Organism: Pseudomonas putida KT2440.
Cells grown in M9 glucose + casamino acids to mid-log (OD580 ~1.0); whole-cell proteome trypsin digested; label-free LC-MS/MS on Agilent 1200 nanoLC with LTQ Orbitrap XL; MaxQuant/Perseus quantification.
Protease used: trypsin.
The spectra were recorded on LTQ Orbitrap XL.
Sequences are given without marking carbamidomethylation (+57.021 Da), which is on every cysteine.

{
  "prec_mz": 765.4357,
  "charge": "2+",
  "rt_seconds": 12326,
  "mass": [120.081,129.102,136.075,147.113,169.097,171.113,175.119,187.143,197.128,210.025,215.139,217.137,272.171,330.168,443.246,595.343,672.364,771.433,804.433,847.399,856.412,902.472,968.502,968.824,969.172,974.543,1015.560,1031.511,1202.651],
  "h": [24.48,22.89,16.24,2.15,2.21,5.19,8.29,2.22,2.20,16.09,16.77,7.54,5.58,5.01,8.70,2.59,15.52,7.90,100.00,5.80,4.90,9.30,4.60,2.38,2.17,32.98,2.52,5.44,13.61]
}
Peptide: LTLDLGLPGYAQLR (good)
Modified residues: none; Theoretical neutral mass: 1528.8613 Da; Precursor error: -2.9 ppm; Matched intensity: 59%; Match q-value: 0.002; From protein: DUF2868 domain-containing protein (PP_5133, Q88CP7); Neutral mass: 1528.857 Da
Fragment annotation: 136.08 is imm Y, 175.12 is y1, 187.14 is a2, 197.13 is b2-H2O, 215.14 is b2, 330.17 is internal TLD, 443.25 is b4, 595.34 is b6-H2O, 804.43 is y7, 974.54 is y9, 1202.65 is y11
Likely also present: AVPTFLMVGTLEPR, 2+, precursor 765.92. Ions: 171.11 is b2, 272.17 is y2, 672.36 is y6, 771.43 is y7, 902.47 is y8, 1015.56 is y9